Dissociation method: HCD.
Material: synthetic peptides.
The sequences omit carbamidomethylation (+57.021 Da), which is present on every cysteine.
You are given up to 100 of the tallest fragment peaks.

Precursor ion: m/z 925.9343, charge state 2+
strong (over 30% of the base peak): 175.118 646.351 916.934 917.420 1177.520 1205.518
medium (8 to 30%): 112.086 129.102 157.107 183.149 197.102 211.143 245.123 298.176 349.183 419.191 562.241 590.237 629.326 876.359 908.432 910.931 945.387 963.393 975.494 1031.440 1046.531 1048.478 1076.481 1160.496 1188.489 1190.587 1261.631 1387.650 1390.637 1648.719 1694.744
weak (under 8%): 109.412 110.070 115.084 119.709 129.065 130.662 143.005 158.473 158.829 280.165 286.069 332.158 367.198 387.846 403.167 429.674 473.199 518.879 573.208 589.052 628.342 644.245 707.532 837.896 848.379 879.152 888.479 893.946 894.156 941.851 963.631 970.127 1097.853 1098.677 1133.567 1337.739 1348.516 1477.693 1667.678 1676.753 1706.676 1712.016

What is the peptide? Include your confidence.
RGCSEAGSASLEPLSSSR (99%)

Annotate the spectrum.
112.09 (R-NH3 immonium), 129.07 (internal AG), 157.11 (y1-H2O), 175.12 (y1), 183.15 (internal PL-CO), 197.10 (b2-NH3), 211.14 (internal PL), 245.12 (y2-NH3), 280.17 (internal PLS-H2O), 298.18 (internal PLS), 332.16 (y3-NH3), 349.18 (y3), 419.19 (y4-NH3), 429.67 (b9-H2O++), 473.20 (b10-H2O++), 562.24 (a5), 573.21 (b5-NH3), 590.24 (b5), 628.34 (y6-H2O), 629.33 (y6-NH3), 644.25 (b6-NH3), 646.35 (y6), 876.36 (b9), 888.48 (y8), 916.93 (precursor-H2O++), 917.42 (precursor-NH3++), 945.39 (b10-H2O), 963.39 (b10), 975.49 (y9), 1046.53 (y10), 1048.48 (a11), 1076.48 (b11), 1133.57 (y11), 1177.52 (a12), 1188.49 (b12-NH3), 1190.59 (y12), 1205.52 (b12), 1261.63 (y13), 1477.69 (y15), 1676.75 (b17), 1694.74 (y17)